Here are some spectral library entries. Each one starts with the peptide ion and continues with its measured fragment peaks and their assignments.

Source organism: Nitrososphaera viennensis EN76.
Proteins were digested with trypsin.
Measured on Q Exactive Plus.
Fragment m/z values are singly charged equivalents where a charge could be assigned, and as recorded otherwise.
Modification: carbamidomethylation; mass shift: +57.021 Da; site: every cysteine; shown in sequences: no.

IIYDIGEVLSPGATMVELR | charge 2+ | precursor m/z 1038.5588
```text
(192.131 | 3)
(199.181 | 25) (a2)
(227.175 | 28) (b2)
(279.095 | 5) (int YD)
(288.203 | 7) (y2)
(392.181 | 21) (int IYD)
(399.223 | 5) (int IGEV)
(416.294 | 3)
(505.264 | 33) (b4)
(512.311 | 5)
(640.420 | 4)
(677.325 | 5)
(790.397 | 5)
(804.411 | 6) (b7)
(903.489 | 8) (b8)
(973.516 | 100) (y9)
(1060.543 | 92) (y10)
(1173.630 | 68) (y11)
(1212.205 | 4)
(1272.699 | 28) (y12)
(1401.748 | 5) (y13)
(1458.763 | 72) (y14)
(1624.061 | 4)
```
Confidence: almost certain

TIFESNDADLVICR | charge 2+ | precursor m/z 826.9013
```text
(120.081 | 35) (immonium F)
(129.103 | 39)
(130.087 | 4)
(136.076 | 4)
(147.113 | 8)
(155.658 | 4)
(157.134 | 5)
(175.118 | 6) (y1)
(187.144 | 100) (a2)
(215.139 | 51) (b2)
(223.392 | 7)
(223.411 | 6)
(249.123 | 7) (int FE-CO)
(262.150 | 4)
(277.118 | 15) (int FE)
(335.151 | 16) (y2)
(417.123 | 4)
(420.461 | 4)
(448.233 | 22) (y3)
(547.303 | 8) (y4)
(564.290 | 4)
(640.263 | 4)
(660.387 | 18) (y5)
(775.418 | 13) (y6)
(846.453 | 11) (y7)
(851.195 | 5)
(861.446 | 9)
(961.479 | 5) (y8)
(1075.519 | 10) (y9)
(1145.525 | 4) (y10-NH3)
(1162.554 | 51) (y10)
(1168.079 | 5)
(1291.594 | 36) (y11)
(1438.666 | 43) (y12)
```
Confidence: almost certain

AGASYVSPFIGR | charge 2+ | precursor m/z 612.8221
```text
(86.097 | 17) (immonium L/I)
(100.969 | 2)
(101.071 | 4) (a2)
(113.950 | 2)
(129.066 | 22) (b2)
(129.102 | 4)
(130.065 | 3)
(132.558 | 2)
(136.076 | 17) (immonium Y)
(155.081 | 12)
(159.076 | 4) (int AS)
(171.076 | 2)
(173.128 | 6)
(175.118 | 8) (y1)
(200.103 | 20) (b3)
(216.098 | 2) (int GAS)
(221.085 | 2)
(223.107 | 10) (int SY-CO)
(232.140 | 7) (y2)
(235.143 | 3)
(239.094 | 2)
(242.112 | 2)
(247.107 | 2)
(251.103 | 8) (int SY)
(258.141 | 4)
(269.124 | 6) (b4-H2O)
(287.008 | 2)
(287.135 | 9) (b4)
(304.129 | 2) (int ASY-H2O)
(322.141 | 4) (int ASY)
(350.173 | 3) (int SYV)
(355.022 | 2)
(355.068 | 4)
(356.071 | 4)
(357.067 | 21)
(361.150 | 8)
(387.167 | 2)
(404.192 | 4)
(405.175 | 3)
(432.187 | 3) (b5-H2O)
(450.198 | 3) (b5)
(460.221 | 4)
(589.345 | 44) (y5)
(676.377 | 100) (y6)
(775.447 | 76) (y7)
(892.108 | 2)
(938.510 | 31) (y8)
(1025.536 | 19) (y9)
```
Confidence: almost certain